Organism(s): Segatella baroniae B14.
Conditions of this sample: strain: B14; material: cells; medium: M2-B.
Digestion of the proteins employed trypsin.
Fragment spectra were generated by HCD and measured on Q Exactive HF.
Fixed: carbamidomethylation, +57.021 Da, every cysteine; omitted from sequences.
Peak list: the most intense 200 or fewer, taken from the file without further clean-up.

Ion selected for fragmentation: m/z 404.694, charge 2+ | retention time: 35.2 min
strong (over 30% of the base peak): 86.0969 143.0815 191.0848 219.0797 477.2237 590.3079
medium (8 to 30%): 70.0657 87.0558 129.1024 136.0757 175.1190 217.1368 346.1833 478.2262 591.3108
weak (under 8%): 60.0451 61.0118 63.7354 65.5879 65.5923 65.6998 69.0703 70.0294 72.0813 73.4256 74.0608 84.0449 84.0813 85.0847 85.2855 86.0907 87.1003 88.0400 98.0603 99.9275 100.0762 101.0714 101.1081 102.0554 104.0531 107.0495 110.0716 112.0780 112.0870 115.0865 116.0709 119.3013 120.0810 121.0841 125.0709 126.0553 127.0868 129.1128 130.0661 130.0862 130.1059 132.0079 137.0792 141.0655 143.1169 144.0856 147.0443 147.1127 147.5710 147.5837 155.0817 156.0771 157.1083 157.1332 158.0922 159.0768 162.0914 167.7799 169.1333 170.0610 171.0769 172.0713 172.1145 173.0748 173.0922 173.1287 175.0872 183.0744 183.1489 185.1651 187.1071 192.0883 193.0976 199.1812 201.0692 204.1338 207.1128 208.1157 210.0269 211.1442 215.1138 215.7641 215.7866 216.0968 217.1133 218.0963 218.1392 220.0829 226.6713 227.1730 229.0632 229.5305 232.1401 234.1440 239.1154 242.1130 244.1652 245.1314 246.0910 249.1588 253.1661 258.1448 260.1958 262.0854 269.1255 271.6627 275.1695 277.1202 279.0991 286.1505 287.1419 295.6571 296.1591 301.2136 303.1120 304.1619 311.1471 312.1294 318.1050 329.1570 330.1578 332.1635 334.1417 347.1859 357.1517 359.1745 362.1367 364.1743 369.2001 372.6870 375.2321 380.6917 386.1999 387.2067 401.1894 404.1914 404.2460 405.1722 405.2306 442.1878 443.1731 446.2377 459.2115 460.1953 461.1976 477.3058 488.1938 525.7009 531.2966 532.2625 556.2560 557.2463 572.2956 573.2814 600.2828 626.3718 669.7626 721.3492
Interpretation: SMIMNGR
Assignment confidence: 0.99
Alternative assignments: -
Elemental formula: C31H57N11O10S2; Species: Segatella baroniae; Neutral mass: 807.373 Da
Peak labels:
175.12 y1
232.14 y2
346.18 y3
477.22 y4
239.12 y4^2
590.31 y5
295.66 y5^2
721.35 y6
219.08 b2
332.16 b3
157.11 y1-18
158.09 y1-17
215.11 y2-17
329.16 y3-17
459.21 y4-18
460.20 y4-17
573.28 y5-17
287.14 y5-17^2
201.07 b2-18
60.05 a1
191.08 a2
172.07 int NG
217.14 int MI-28
218.10 int MN-28
245.13 int MI
246.09 int MN
303.11 int MNG
359.17 int IMN
86.10 immonium L/I
87.06 immonium N
104.05 immonium M
112.09 immonium R-17
129.11 immonium R
87.10 immonium L/I M+1
192.09 a2 M+1
218.14 int MI-28 M+1
220.08 b2 M+1
296.16 y5^2 M+1
330.16 y3-17 M+1
347.19 y3 M+1
461.20 y4-17 M+1
478.23 y4 M+1
591.31 y5 M+1